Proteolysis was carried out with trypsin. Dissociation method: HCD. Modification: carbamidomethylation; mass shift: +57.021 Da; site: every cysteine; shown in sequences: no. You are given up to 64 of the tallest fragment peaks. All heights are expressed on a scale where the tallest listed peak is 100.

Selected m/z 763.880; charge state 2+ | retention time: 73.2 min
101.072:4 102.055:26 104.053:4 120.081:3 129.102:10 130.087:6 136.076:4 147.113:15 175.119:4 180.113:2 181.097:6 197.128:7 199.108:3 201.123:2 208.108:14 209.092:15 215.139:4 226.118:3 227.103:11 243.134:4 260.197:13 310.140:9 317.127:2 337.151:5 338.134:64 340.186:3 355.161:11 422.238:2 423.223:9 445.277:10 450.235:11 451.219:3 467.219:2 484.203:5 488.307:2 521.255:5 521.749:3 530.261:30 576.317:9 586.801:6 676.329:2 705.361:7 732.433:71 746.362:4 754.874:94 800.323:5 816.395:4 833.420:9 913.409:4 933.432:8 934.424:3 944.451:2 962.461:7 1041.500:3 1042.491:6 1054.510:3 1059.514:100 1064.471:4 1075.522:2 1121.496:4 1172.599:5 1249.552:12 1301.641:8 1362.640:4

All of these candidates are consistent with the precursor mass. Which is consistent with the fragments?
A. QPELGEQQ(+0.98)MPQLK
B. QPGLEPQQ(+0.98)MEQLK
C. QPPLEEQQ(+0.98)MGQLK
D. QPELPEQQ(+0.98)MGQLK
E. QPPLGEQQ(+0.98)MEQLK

D, which is QPELPEQQ(+0.98)MGQLK. Ion types: b and y; matched: 9 for A, 4 for B, 9 for C, 14 for D and 4 for E.

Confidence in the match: almost certain
Labelled peaks:
ion	m/z
y9	1059.514
precursor-H2O++	754.874
b3-NH3	338.134
y9++	530.261
Imm-E	102.055
y1	147.113
b2-NH3	209.092
b2-H2O	208.108
y2	260.197
b11-H2O	1249.552
b3	355.161
int(PE)	227.103
b4-H2O	450.235
y4	445.277
y1-H2O	129.102
y5	576.317
y7	833.420
y11	1301.641
b8-H2O	933.432
y8	962.461
y6	705.361
y1-NH3	130.087
y9-NH3	1042.491
y10++	586.801
b3-H2O	337.151
y10	1172.599
y9-H2O++	521.255
int(PEQQ(+0.98))	484.203
int(EL)	243.134
y7-NH3	816.395
Imm-M	104.053
a1	101.072
int(EL-CO)	215.139
b10-H2O	1121.496
b12-H2O	1362.640
b9-H2O	1064.471
int(PE-CO)	199.108
y9-NH3++	521.749
int(PEL)	340.186
y9-H2O	1041.500
b4-NH3	451.219
b2	226.118
b6-H2O	676.329
y8-H2O	944.451
int(MGQ)	317.127